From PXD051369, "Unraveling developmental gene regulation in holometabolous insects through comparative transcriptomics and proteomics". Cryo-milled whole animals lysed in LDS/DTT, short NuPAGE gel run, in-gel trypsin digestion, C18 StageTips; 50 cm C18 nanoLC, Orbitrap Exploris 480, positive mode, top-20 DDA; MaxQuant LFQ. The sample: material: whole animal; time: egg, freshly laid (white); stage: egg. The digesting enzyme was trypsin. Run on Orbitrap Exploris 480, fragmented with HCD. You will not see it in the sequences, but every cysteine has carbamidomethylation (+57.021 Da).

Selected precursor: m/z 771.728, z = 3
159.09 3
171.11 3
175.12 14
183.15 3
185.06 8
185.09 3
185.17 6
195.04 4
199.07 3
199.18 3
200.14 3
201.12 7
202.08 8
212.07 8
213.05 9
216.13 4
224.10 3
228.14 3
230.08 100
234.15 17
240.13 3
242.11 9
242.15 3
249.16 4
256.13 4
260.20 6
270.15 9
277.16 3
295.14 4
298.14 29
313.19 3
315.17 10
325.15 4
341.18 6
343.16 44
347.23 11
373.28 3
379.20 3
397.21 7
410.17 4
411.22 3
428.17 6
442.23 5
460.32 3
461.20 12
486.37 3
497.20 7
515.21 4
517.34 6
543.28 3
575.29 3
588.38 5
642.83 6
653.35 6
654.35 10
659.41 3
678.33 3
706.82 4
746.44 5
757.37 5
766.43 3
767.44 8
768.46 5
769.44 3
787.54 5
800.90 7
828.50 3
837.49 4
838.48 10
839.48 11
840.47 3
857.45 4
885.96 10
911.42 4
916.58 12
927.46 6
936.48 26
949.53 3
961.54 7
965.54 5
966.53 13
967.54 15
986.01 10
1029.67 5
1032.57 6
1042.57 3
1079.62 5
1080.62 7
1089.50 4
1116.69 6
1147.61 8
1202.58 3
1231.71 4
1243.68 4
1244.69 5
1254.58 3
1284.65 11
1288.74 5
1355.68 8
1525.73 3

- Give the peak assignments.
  {"234.15": "y2", "347.23": "y3", "460.32": "y4", "517.34": "y5", "659.41": "y7", "746.44": "y8", "961.54": "y10", "1032.57": "y11", "1147.61": "y12", "1284.65": "y13", "642.83": "y13 2+", "1355.68": "y14", "800.90": "y17 2+", "857.45": "y18 2+", "885.96": "y19 2+", "936.48": "y20 2+", "986.01": "y21 2+", "1042.57": "y22 2+", "230.08": "b2", "343.16": "b3", "442.23": "b4", "543.28": "b5", "216.13": "y2-H2O", "927.46": "y20-H2O 2+", "212.07": "b2-H2O", "213.05": "b2-NH3", "325.15": "b3-H2O", "202.08": "a2", "315.17": "a3", "171.11": "GL internal", "200.14": "NL-CO internal", "201.12": "VT internal", "228.14": "NL internal", "242.15": "AGL internal", "313.19": "AAGL internal"}

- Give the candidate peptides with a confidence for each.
  DNLVTGLSSAAHDASQSAAGLLSK (99%)

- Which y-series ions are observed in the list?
  y2, y3, y4, y5, y7, y8, y10, y11, y12, y13, y14, y17, y18, y19, y20, y21 and y22.